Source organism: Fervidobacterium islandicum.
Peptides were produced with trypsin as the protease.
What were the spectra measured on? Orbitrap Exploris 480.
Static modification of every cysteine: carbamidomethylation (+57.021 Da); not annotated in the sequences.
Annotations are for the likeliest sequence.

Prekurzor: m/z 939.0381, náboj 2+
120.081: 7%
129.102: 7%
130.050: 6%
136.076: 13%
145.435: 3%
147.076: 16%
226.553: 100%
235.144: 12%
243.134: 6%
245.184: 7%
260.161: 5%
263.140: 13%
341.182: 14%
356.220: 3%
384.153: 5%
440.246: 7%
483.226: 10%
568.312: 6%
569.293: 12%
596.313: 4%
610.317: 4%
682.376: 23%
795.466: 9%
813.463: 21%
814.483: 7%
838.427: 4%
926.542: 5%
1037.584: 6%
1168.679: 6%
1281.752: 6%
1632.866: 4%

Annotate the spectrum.
245.18: y2 +IL, 813.46: y7, 926.54: y8 +I, 1168.68: y10 +EI, 1281.75: y11 +L, 263.14: b2 +VY, 483.23: b4 +YG, 596.31: b5 +I, 838.43: b7 +LE, 1632.87: b14, 356.22: y3-18, 795.47: y7-18, 235.14: a2, 568.31: a5, 341.18: PDK internal, 384.15: YYG internal, 440.25: PDKV internal, 569.29: PDKVE internal, 682.38: PDKVEI internal, 136.08: imm. Y

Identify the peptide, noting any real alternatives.
VYYGILEIIPDKVEIL - secure, 99%

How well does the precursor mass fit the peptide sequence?
Taking 939.0372 as the calculated m/z, the error equals +1.0 ppm.

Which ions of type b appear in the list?
b2, b4, b5, b7 and b14.